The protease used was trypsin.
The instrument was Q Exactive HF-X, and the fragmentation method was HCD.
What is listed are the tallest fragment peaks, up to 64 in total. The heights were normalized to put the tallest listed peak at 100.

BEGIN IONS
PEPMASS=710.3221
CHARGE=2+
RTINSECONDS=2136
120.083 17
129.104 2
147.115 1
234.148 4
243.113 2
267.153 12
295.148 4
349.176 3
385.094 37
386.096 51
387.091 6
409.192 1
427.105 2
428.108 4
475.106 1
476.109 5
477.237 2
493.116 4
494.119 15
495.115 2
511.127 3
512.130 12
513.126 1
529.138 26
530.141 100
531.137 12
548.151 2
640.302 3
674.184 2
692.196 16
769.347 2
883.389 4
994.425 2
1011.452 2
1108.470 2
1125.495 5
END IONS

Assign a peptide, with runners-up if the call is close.
FFNQNEYQDSK - 99%

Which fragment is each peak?
Imm-F = 120.083 | a2 = 267.153 | y9 = 1125.495 | y2 = 234.148 | y7 = 883.389 | b2 = 295.148 | y5 = 640.302 | y3 = 349.176 | y4 = 477.237 | y6 = 769.347 | y9-NH3 = 1108.470 | y8 = 1011.452 | y8-NH3 = 994.425 | y1-H2O = 129.104 | y1 = 147.115 | b3 = 409.192

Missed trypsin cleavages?
Zero.

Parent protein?
ABC transporter permease (RAK27_02265, A0AAW9JVH0, Carnobacterium maltaromaticum), residues 137 to 147.

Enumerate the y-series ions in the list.
y1, y2, y3, y4, y5, y6, y7, y8 and y9.

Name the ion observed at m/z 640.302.
m/z 640.302, ion y5, the last 5 residues (YQDSK), charge 1+.